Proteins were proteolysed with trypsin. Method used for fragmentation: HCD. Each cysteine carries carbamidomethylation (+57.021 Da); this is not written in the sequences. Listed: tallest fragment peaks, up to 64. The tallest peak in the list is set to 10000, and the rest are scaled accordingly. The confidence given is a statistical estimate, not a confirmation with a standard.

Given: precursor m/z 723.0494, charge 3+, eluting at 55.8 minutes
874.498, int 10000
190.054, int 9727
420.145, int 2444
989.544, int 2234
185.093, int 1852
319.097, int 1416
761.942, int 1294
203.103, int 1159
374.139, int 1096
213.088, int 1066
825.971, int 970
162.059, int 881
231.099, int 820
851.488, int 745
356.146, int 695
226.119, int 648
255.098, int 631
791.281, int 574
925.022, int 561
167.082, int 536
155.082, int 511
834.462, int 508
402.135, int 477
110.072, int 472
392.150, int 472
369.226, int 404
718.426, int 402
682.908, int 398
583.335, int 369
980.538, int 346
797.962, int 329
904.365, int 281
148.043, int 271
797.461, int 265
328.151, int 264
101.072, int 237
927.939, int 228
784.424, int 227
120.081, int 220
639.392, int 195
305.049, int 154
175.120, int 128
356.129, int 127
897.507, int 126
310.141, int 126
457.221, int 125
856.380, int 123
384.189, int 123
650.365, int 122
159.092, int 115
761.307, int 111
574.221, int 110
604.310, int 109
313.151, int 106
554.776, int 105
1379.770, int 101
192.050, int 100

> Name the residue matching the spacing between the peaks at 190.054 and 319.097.
Between the peaks lies a gap of 129.043, matching glutamate (E), for which the residue mass is 129.043.

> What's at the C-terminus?
R, that is, arginine.

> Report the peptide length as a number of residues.
The peptide is 21 residues long.

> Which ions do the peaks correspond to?
175.120 = y(1)+ +R, 369.226 = y(3)+ +PP, 851.488 = y(8)+, 639.392 = y(12)++, 682.908 = y(13)++ +S, 718.426 = y(14)++ +A, 761.942 = y(15)++ +S, 797.461 = y(16)++ +A, 825.971 = y(17)++ +G, 874.498 = y(18)++ +P, 583.335 = y(18)+++, 925.022 = y(19)++ +T, 989.544 = y(20)++ +E, 190.054 = b(1)+ +[Acetyl]-M[Oxidation], 319.097 = b(2)+ +E, 420.145 = b(3)+ +T, 574.221 = b(5)+ +PG, 834.462 = y(8)-NH3+, 980.538 = y(20)-H2O++, 255.098 = b(2)-CH4SO+, 356.146 = b(3)-CH4SO+, 402.135 = b(3)-H2O+, 162.059 = a(1)+, 392.150 = a(3)+, 155.082 = internal PG, 203.103 = internal ET-CO, 213.088 = internal ET-H2O, 226.119 = internal PGA, 231.099 = internal ET, 310.141 = internal ETP-H2O, 313.151 = internal PGAS, 328.151 = internal ETP, 384.189 = internal PGASA, 797.962 = y(16)++ iso1

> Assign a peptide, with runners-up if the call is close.
1. [Acetyl]-M[Oxidation]ETPGASASSLLLPAASRPPR [0.99]